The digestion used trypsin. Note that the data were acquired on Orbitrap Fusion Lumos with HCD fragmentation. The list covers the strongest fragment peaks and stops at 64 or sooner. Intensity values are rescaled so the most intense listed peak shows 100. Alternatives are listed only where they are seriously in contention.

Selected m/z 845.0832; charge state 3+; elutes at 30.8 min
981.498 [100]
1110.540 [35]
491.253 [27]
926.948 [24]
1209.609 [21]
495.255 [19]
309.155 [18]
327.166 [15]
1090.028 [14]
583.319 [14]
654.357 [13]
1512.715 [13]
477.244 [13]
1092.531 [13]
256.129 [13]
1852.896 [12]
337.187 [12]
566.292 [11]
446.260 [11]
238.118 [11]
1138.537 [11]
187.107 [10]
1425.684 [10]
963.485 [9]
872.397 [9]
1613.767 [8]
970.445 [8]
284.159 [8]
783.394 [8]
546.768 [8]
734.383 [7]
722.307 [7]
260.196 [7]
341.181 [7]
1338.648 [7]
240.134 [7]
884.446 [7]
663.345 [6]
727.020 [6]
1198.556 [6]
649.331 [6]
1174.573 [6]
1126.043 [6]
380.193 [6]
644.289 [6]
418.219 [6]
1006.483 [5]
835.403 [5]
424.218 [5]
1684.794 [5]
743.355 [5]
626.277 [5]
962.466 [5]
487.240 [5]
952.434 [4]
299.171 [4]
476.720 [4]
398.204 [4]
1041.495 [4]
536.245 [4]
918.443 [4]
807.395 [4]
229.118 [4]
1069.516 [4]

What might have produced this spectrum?
SVPAPASAPAATSSEVEPTEAHGELK, probability 0.99

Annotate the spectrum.
187.107	b2+
229.118	internal-EV
238.118	internal-PAS-H2O
240.134	internal-APA
256.129	internal-PAS
260.196	y2+
284.159	b3+
327.166	internal-APAS
337.187	b4-H2O+
341.181	internal-PAAT
424.218	internal-PAPAS
446.260	y4+
491.253	y9++
495.255	internal-PAPASA
536.245	internal-PTEAH
546.768	y10-H2O++
566.292	y5-NH3+
583.319	y5+
654.357	y6+
663.345	b8-H2O+
783.394	y7+
884.446	y8+
918.443	y18-NH3++
926.948	y18++
962.466	y19++
963.485	y9-H2O+
981.498	y9+
1041.495	y21++
1090.028	y22++
1092.531	y10-H2O+
1110.540	y10+
1209.609	y11+
1338.648	y12+
1425.684	y13+
1512.715	y14+
1613.767	y15+
1684.794	y16+
1852.896	y18+

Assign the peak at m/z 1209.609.
The peak at m/z 1209.609 belongs to y11+, i.e. the last 11 residues (VEPTEAHGELK), charge 1+.

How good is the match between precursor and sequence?
A theoretical m/z of 845.0854 puts the error at -2.6 ppm.